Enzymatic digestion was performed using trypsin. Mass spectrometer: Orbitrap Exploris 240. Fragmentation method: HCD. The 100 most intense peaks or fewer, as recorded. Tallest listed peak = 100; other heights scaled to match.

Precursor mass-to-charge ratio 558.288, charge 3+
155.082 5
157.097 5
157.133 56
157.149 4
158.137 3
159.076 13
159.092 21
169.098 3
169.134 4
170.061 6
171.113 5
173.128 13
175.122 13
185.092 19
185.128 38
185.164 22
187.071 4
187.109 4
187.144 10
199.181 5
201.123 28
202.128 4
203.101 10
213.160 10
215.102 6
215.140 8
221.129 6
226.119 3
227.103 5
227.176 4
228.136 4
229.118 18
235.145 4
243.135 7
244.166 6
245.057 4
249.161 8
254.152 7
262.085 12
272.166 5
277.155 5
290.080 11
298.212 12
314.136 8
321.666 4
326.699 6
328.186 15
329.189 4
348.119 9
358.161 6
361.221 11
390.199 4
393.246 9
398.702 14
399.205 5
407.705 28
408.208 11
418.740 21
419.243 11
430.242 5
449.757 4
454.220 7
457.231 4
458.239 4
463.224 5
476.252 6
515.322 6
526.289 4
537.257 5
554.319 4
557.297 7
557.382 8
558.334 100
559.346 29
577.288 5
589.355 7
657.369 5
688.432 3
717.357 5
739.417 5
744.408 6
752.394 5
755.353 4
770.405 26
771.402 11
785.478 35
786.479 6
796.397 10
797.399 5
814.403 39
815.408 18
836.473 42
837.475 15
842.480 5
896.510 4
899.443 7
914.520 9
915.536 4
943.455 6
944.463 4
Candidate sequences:
  DC[Propionamide]YLASIPSHAVVAR: 99%
Mods: propionamide on C2; Elemental formula: C73H117N21O22S; Explained intensity: 16%; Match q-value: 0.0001; Precursor neutral mass: 1671.842 Da
Explained peaks: 175.12 is y1+, 262.09 is a2+, 290.08 is b2+, 326.70 is y6++, 418.74 is y8++, 419.24 is y8++ iso1, 515.32 is y5+, 554.32 is y11++, 739.42 is y7+, 770.41 is y14-H2O++, 836.47 is y8+, 837.48 is y8+ iso1